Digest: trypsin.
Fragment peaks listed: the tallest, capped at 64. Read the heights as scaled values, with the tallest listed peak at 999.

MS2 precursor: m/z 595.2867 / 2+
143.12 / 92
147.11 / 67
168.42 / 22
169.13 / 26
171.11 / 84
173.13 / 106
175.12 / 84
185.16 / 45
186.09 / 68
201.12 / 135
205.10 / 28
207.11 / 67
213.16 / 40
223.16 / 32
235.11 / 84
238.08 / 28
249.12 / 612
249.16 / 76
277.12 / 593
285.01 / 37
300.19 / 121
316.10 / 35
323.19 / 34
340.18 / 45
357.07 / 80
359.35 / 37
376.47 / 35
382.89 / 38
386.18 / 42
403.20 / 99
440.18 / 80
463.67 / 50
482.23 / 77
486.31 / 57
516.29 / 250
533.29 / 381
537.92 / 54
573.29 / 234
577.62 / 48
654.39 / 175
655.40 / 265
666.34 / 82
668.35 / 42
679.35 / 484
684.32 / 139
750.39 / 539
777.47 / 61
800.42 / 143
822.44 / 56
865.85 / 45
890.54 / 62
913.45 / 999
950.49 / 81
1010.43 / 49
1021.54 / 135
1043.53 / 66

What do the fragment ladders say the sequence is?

Given a precursor m/z of 595.2867 and a charge of 2+, the neutral mass equals 1188.559 Da.

From a start of water plus a proton (19.018), the y ions read from the C-terminal end:
y1 175.12: +156.10 = R
y3 403.20: +228.08 = a gap consistent with M + P, or N + N
y4 516.29: +113.09 = L/I
y5 679.35: +163.06 = Y
y6 750.39: +71.04 = A
y7 913.45: +163.06 = Y
Last y ion to whole peptide (MH+): 276.12 = a gap consistent with E + F

The b series goes from the N-terminus, and its starting value is a proton (1.007):
b2 277.12: +276.11 = a gap consistent with E + F
b3 440.18: +163.06 = Y

Together the steps give [gap 276.11]YAYL[gap 228.08]R, with each open stretch written as its mass. Mass does not tell L from I, so L stands for either.

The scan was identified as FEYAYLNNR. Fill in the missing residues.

FE weighs 276.111, for the gap of 276.11.
NN weighs 228.086, for the gap of 228.08.
The peptide's calculated mass is 1188.556 Da.

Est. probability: 99%
Marked peaks: 175.12 -> y1; 207.11 -> YA-CO internal; 235.11 -> YA internal; 249.12 -> a2; 277.12 -> b2; 340.18 -> y5^2; 386.18 -> y3-NH3; 403.20 -> y3; 440.18 -> b3; 516.29 -> y4; 679.35 -> y5; 750.39 -> y6; 913.45 -> y7